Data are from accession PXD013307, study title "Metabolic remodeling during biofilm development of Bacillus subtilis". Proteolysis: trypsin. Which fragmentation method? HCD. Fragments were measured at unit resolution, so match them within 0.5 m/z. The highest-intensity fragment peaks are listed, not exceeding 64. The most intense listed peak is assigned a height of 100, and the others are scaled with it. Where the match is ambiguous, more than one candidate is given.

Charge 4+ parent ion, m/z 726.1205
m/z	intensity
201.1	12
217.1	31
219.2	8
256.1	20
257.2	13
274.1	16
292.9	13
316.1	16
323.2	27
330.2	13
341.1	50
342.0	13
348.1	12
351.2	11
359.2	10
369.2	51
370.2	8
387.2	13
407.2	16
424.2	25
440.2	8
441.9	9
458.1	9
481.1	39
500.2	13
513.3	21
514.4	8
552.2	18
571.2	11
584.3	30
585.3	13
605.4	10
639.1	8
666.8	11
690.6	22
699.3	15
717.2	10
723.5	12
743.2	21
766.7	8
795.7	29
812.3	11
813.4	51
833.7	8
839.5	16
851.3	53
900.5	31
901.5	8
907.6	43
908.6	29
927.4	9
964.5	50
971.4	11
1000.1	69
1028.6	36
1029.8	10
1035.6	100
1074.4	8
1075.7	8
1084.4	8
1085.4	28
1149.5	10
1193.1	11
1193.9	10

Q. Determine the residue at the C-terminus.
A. Arginine, R.

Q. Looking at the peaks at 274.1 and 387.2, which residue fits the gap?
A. A residue mass of 113.1, that of leucine or isoleucine (L/I), matches the observed gap of 113.1.

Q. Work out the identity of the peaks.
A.
m/z 513.3: y4
m/z 584.3: y5
m/z 292.9: y5^2+
m/z 699.3: y6
m/z 812.3: y7
m/z 927.4: y8
m/z 1074.4: y9
m/z 851.3: y14^2+
m/z 907.6: y15^2+
m/z 964.5: y16^2+
m/z 666.8: y17^3+
m/z 690.6: y18^3+
m/z 1084.4: y19^2+
m/z 723.5: y19^3+
m/z 1149.5: y20^2+
m/z 766.7: y20^3+
m/z 1193.1: y21^2+
m/z 274.1: b3
m/z 387.2: b4
m/z 256.1: b3-H2O
m/z 369.2: b4-H2O
m/z 500.2: b5-H2O
m/z 605.4: b6 or y15^3+
m/z 370.2: b4-H2O iso1
m/z 514.4: y4 iso1
m/z 585.3: y5 iso1

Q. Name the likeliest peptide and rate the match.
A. EGSIMSEVAAIISEHC(+57.02)LFDLDAPIKR, 0.99

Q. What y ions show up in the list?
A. y4, y5, y6, y7, y8, y9, y14, y15, y16, y17, y18, y19, y20 and y21.